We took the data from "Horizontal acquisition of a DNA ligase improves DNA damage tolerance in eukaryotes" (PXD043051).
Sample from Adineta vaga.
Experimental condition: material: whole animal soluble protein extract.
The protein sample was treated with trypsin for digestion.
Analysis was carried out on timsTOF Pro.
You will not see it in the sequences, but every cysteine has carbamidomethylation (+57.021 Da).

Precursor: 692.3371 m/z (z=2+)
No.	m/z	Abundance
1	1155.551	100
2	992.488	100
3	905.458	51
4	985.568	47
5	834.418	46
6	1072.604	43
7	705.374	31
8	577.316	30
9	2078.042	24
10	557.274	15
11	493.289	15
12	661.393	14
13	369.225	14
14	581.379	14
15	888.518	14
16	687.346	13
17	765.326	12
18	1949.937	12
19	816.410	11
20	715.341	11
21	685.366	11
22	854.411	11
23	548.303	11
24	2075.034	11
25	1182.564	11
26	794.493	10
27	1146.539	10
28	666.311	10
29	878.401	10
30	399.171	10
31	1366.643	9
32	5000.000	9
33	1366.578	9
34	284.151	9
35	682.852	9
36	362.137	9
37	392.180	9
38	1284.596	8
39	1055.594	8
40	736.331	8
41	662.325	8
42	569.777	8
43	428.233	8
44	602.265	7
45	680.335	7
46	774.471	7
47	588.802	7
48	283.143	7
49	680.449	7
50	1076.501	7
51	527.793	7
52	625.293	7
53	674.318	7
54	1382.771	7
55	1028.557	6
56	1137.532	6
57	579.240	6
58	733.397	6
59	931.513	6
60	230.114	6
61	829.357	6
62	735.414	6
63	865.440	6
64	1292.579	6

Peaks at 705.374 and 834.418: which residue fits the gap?
A difference of 129.044 is observed; it matches glutamate (E), residue mass 129.043.

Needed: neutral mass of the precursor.
1382.660 Da [(m/z − 1.00728) × 2].

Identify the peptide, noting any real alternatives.
VEYSAEQWLMK
Match probability: 99%
Close rivals: none close

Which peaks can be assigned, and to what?
577.316 y4; 705.374 y5; 834.418 y6; 905.458 y7; 992.488 y8; 1155.551 y9; 1284.596 y10; 392.180 b3; 816.410 y6-H2O; 1137.532 y9-H2O; 557.274 internal EQWL
Probable co-eluting peptide: FYSPNILAVGSSK, 2+, precursor 691.87. Ions: 548.303 y6; 774.471 y8; 888.518 y9; 985.568 y10; 1072.604 y11